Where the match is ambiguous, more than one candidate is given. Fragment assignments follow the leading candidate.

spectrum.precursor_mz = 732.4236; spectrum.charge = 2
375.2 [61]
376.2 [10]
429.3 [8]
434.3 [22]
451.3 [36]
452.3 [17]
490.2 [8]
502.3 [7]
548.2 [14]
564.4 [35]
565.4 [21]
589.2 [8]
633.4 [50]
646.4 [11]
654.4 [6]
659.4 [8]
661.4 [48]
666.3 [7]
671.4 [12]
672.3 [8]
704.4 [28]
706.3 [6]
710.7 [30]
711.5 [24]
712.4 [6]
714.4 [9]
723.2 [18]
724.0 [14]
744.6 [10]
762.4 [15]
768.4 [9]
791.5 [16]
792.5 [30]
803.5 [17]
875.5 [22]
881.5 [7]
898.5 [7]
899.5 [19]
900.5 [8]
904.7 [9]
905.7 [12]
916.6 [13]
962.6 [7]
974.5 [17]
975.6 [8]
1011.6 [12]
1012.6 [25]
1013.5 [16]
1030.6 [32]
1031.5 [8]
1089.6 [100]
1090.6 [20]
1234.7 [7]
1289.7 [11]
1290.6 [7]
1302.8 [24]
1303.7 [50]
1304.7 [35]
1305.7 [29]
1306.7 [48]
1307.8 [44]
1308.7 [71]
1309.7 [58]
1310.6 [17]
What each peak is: y3 375.2, y4 490.2, y5 589.2, y7 803.5, y8 916.6, y9 1030.6, b1 434.3, b2 548.2, b3 661.4, b4 762.4, b5 875.5, b6 974.5, b7 1089.6, b9 1289.7, y8-H2O 898.5, y8-NH3 899.5, y9-H2O 1012.6, a3 633.4, y3 iso1 376.2, y8-NH3 iso1 900.5, b6 iso1 975.6, y9 iso1 1031.5, b7 iso1 1090.6, b9 iso1 1290.6
Peptide call: [TMTpro]-ENITIVDISR
Chance of being right: 0.99
PTMs: a TMTpro tag on the N-terminus
Calculated monoisotopic mass: 1462.8316 Da
Precursor mass error: +0.7 ppm
Backbone bonds with an ion: 8 of 9
Taxon: Homo sapiens
Measured neutral mass: 1462.833 Da
Residues whose order the peaks leave open: I8-S9

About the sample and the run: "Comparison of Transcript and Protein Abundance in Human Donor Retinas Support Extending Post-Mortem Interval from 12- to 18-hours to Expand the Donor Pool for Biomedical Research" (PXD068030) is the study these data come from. Sampled organism(s): Homo sapiens. Recorded for this sample: material: retina (macular punch inferior to fovea); mixed in multiplex: post-mortem interval 12 h and 18 h, 7 donors; fraction: high pH fraction 21% acetonitrile. The digesting enzyme was trypsin. The instrument was Orbitrap Eclipse, and the fragmentation method was CID. Fragments were measured at unit resolution, so match them within 0.5 m/z.